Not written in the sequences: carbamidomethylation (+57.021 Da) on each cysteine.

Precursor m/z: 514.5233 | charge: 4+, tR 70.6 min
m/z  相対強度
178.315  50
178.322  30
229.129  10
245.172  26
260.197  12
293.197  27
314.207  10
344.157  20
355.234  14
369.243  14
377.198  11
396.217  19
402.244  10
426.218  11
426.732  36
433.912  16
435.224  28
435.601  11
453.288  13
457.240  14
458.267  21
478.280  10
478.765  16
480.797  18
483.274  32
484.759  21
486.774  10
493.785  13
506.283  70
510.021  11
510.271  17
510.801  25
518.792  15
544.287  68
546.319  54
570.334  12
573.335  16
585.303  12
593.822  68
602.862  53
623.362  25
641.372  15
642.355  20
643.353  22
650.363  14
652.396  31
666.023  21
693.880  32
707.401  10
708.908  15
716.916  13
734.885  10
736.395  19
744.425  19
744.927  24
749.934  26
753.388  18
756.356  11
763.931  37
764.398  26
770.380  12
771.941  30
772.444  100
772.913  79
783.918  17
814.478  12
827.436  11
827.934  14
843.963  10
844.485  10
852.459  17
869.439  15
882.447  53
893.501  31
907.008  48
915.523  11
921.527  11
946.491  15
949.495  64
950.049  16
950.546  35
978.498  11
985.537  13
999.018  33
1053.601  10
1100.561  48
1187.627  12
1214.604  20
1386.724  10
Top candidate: FKEYTSLVDNRPVSMIR (0.99)
Modifications: none | Formula: C91H147N25O27S | Precursor error: +1.1 ppm | Explained intensity: 33% | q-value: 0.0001 | Precursor neutral mass: 2054.064 Da
Explained peaks: 486.774 y8^2 | 544.287 y9^2 | 593.822 y10^2 | 396.217 y10^3 | 650.363 y11^2 | 433.912 y11^3 | 693.880 y12^2 | 478.765 z8^2 | 642.355 z11^2 | 736.395 z13^2 | 882.447 z15^2 | 946.491 z16^2 | 756.356 b6 | 869.439 b7 | 435.224 b7^2 | 484.759 b8^2 | 293.197 c2 | 585.303 c4 | 985.537 c8 | 1100.561 c9 | 1214.604 c10 | 783.918 c13^2 | 827.436 c14^2 | 949.495 c16^2 | 426.218 b7-H2O^2 | 510.021 prec-H2O^4 | 510.271 prec-NH3^4 | 827.934 c14^2 13C

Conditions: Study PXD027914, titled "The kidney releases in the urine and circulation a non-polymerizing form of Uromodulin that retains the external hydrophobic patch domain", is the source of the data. Conditions of this sample: organism: Homo sapiens; method: Orbitrap Fusion Lumos, trypsin digest, EThcD. The digest was prepared with trypsin. Fragmentation was carried out by EThcD.